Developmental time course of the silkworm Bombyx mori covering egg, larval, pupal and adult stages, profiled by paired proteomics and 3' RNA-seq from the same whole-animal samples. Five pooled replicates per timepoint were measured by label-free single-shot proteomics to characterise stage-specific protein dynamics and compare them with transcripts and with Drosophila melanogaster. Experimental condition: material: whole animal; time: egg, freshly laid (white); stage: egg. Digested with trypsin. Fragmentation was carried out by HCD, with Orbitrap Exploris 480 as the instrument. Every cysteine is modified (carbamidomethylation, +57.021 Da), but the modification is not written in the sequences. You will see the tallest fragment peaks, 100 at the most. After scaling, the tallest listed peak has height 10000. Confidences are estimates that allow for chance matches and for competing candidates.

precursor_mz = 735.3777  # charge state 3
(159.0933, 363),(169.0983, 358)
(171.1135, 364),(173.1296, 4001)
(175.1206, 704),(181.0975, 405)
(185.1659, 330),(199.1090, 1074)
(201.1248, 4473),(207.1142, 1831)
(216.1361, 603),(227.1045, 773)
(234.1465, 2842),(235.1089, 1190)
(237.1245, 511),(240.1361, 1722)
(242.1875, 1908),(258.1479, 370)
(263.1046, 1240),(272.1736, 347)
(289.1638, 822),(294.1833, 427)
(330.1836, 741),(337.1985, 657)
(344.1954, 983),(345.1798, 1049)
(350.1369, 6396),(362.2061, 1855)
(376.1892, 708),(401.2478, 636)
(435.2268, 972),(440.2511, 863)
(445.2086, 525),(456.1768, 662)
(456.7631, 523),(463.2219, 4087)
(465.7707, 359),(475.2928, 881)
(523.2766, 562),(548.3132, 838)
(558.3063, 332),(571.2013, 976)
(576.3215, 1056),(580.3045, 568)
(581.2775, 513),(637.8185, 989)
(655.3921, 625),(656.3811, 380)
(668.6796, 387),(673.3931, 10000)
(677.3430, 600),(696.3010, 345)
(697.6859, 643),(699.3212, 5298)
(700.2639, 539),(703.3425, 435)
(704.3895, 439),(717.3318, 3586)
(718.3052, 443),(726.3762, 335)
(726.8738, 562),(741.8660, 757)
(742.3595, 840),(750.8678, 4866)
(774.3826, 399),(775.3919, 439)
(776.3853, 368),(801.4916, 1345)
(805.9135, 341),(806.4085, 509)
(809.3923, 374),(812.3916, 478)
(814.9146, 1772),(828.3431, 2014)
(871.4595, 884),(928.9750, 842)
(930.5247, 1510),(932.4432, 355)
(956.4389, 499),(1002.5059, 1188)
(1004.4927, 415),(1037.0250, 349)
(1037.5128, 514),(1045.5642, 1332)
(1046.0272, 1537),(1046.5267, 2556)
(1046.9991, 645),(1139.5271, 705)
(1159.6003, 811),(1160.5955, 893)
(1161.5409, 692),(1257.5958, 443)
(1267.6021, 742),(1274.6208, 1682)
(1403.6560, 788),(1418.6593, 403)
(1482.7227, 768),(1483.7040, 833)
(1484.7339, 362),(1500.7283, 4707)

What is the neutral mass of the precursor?
A neutral mass of 2203.111 Da follows from (m/z − 1.00728) × 3.

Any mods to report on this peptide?
Yes. On the peptide: deamidation on N9.

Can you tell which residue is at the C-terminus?
It is lysine (K).

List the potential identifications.
1. ISFDLKPEN(+0.98)NDEKPTIQSK, 0.90
2. ISFDLKPENN(+0.98)DEKPTIQSK, 0.10
The fragments leave the site open.

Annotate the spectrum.
| m/z | ion |
|---|---|
| 171.1135 | internal PT-28 |
| 173.1296 | a2 |
| 181.0975 | internal PT-18 |
| 199.1090 | internal PT |
| 201.1248 | b2 |
| 207.1142 | internal SF-28 |
| 216.1361 | y2-18 |
| 227.1045 | internal PE |
| 234.1465 | y2 |
| 235.1089 | internal SF |
| 240.1361 | internal EK-18 |
| 242.1875 | internal LK |
| 258.1479 | internal EK |
| 263.1046 | internal FD |
| 330.1836 | b3-18 |
| 337.1985 | y6^2+ |
| 344.1954 | y3-18 |
| 345.1798 | y3-17 |
| 350.1369 | internal SFD |
| 362.2061 | y3 |
| 376.1892 | internal FDL |
| 401.2478 | y7^2+ |
| 435.2268 | a4 |
| 440.2511 | internal PTIQ |
| 445.2086 | b4-18 |
| 456.1768 | internal PEN(+0.98)N |
| 456.7631 | y8-18^2+ |
| 463.2219 | b4 |
| 465.7707 | y8^2+ |
| 475.2928 | y4 |
| 523.2766 | y9^2+ |
| 571.2013 | internal PEN(+0.98)ND |
| 580.3045 | y10^2+ |
| 637.8185 | y11^2+ |
| 673.3931 | y6 |
| 697.6859 | y18^3+ |
| 741.8660 | y13-18^2+ |
| 742.3595 | y13-17^2+ |
| 750.8678 | y13^2+ |
| 801.4916 | y7 |
| 805.9135 | y14-18^2+ |
| 806.4085 | y14-17^2+ |
| 814.9146 | y14^2+ |
| 871.4595 | y15^2+ |
| 928.9750 | y16^2+ |
| 930.5247 | y8 |
| 1002.5059 | y17^2+ |
| 1037.0250 | y18-18^2+ |
| 1037.5128 | y18-17^2+ |
| 1045.5642 | y9 |
| 1046.0272 | y18^2+ |
| 1046.5267 | y18^2+ isotope |
| 1159.6003 | y10 |
| 1160.5955 | y10 isotope |
| 1257.5958 | y11-17 |
| 1274.6208 | y11 |
| 1403.6560 | b12 |
| 1482.7227 | y13-18 |
| 1483.7040 | y13-17 |
| 1500.7283 | y13 |